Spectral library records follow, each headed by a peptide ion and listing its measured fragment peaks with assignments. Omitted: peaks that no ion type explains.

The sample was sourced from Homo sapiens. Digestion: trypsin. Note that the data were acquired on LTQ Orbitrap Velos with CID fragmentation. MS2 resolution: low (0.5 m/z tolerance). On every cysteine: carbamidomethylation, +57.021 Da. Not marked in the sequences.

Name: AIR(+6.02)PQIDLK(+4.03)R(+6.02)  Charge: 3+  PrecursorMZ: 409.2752
157.19 23 a2 or y2++
181.15 19 y1
185.13 21 b2
313.37 23 y2
348.21 23 y8+++
426.38 26 y3
457.27 17 b8++
521.43 100 y8++
541.28 64 y4
542.28 21 y4 iso1
572.27 64 b5
573.28 19 b5 iso1
577.57 42 y9++
800.44 35 b7
Est. probability: 0.99